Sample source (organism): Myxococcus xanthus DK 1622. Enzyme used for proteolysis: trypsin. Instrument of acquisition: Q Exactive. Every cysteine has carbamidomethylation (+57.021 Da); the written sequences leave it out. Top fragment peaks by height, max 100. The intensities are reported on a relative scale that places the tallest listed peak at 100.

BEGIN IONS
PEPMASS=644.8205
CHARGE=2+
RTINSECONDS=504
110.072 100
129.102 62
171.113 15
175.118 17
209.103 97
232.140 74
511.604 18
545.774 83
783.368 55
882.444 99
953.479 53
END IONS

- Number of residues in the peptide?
  Its length is 12 residues.

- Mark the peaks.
  immonium H = 110.072; a2 = 171.113; y1 = 175.118; HA internal = 209.103; y2 = 232.140; y10++ = 545.774; y7 = 783.368; y8 = 882.444; y9 = 953.479

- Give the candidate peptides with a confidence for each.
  {"TPHAVAVEHDGR": "99%"}

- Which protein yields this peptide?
  Non-ribosomal peptide synthetase/polyketide synthase (MXAN_3779, Q1D5W2), residues 3704 to 3715.

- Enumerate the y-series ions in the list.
  y1, y2, y7, y8, y9 and y10.

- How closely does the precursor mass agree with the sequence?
  Calc. m/z 644.8233, error -4.3 ppm.